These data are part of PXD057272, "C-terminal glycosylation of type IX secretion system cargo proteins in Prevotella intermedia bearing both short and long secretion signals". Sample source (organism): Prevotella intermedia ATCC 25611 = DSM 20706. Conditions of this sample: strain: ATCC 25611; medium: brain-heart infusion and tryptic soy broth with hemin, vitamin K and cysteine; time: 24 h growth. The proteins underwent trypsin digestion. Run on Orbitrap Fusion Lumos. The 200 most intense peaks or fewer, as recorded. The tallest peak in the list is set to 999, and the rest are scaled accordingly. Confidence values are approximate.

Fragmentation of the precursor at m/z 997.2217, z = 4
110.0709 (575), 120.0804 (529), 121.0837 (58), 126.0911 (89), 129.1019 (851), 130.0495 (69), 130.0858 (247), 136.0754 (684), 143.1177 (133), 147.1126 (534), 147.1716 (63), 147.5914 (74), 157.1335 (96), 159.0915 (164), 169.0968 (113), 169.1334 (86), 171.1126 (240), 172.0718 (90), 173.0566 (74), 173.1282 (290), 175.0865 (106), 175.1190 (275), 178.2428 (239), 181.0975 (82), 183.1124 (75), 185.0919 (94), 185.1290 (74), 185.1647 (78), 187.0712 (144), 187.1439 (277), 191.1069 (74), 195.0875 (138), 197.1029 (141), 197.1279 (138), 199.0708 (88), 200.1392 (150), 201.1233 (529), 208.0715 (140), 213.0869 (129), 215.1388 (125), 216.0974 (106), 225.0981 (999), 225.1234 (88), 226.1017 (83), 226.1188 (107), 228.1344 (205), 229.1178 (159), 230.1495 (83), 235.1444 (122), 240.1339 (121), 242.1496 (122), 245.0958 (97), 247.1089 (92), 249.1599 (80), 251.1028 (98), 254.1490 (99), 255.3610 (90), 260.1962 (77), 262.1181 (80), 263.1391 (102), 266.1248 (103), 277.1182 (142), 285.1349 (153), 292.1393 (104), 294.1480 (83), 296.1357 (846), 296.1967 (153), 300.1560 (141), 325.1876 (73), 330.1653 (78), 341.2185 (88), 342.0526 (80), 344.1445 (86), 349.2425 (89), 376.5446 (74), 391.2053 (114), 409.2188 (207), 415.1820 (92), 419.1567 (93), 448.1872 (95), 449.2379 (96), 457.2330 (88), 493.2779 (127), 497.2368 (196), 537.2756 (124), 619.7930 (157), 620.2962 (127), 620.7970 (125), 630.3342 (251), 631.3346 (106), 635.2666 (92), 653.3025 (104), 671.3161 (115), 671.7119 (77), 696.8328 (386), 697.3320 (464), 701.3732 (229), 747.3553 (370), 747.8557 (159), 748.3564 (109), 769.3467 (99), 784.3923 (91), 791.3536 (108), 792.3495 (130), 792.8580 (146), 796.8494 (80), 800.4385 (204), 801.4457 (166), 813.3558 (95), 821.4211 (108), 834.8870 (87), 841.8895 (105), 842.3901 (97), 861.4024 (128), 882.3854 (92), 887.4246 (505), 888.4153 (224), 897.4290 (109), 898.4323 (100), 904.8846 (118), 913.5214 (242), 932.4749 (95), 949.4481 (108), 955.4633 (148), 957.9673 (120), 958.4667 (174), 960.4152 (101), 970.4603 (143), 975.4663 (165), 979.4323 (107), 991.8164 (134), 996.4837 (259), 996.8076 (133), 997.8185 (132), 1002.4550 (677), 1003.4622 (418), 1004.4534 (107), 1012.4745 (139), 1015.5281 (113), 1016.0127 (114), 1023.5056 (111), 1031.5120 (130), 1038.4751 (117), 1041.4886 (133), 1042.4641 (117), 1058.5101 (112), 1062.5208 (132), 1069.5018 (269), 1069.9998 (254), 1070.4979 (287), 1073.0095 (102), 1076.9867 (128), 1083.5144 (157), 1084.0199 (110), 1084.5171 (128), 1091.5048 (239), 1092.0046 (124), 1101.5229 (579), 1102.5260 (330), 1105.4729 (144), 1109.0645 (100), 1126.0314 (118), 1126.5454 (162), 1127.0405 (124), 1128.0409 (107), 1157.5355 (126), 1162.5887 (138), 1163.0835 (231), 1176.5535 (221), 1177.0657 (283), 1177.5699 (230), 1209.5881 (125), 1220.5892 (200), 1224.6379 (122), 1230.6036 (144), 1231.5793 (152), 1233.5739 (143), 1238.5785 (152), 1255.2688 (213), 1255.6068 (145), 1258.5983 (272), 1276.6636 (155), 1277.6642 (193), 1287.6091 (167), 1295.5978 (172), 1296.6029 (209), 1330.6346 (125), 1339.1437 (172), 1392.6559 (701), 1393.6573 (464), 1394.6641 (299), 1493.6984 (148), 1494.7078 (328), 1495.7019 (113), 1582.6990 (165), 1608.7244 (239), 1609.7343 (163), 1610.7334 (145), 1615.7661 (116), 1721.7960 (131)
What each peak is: 175.1190 y1 +R, 887.4246 y7, 1002.4550 y8 +D, 1101.5229 y9 +V, 1238.5785 y10 +H, 619.7930 y10++, 1295.5978 y11 +G, 1392.6559 y12 +P, 696.8328 y12++, 1493.6984 y13 +T, 747.3553 y13++, 1608.7244 y14 +D, 1721.7960 y15 +I, 861.4024 y15++, 1031.5120 y18++ +LNL, 1162.5887 y20++ +YV, 1058.5101 y27+++, 975.4663 y33++++, 225.0981 b2 +SH, 296.1357 b3 +A, 409.2188 b4 +I, 537.2756 b5 +Q, 813.3558 b7 +M(ox)E, 1105.4729 b9 +YE, 1083.5144 y9-H2O, 391.2053 b4-H2O, 904.8846 b15-NH3++, 197.1029 a2, 157.1335 internal AI-CO, 173.0566 internal DG, 185.1290 internal AI, 187.0712 internal GE, 195.0875 internal GH, 200.1392 internal LN-CO, 228.1344 internal LN, 229.1178 internal ID, 235.1444 internal YV-CO, 242.1496 internal IQ, 251.1028 internal SY, 263.1391 internal YV, 292.1393 internal PGH, 330.1653 internal IDT, 341.2185 internal LNL, 653.3025 internal PGHVDF, 110.0709 Imm-H, 120.0804 Imm-F, 136.0754 Imm-Y, 121.0837 Imm-F 13C, 226.1017 b2 13C, 620.2962 y10++ 13C, 620.7970 y10++ 13C2, 697.3320 y12++ 13C, 747.8557 y13++ 13C, 748.3564 y13++ 13C2, 1003.4622 y8 13C, 1084.5171 y9-H2O 13C, 1102.5260 y9 13C, 1163.0835 y20++ 13C, 1296.6029 y11 13C, 1393.6573 y12 13C, 1394.6641 y12 13C2, 1609.7343 y14 13C, 1610.7334 y14 13C2
First choice: SHAIQM(ox)EYEQDGEKYVLNLIDTPGHVDFSYEVSR - very likely or SHAIQM(ox)EYEQDGQKYVLNLIDTPGHVDFSYEVSR at M+1 - long shot
Formula: C175H261N45O60S | Calculated mass: 3984.8476 Da | Matched intensity: 43% | Bond coverage: 19 of 33 | From protein: Elongation factor 4 (lepA, A0A2D3L8F6) | Measured neutral mass: 3984.858 Da | Stretches of unproven order: M6-E7, Y8-E9, Q10-K14, Y15-V16, L17-L19, F28-S33
Further peaks fit a co-eluting peptide: VTLTDGSFHPVDSDQLSFELVAHQAFK (3+), giving 147.1126 y1, 201.1233 b2, 493.2779 y4, 630.3342 y5, 701.3732 y6, 800.4385 y7, 913.5214 y8, 958.4667 b9, 1276.6636 y11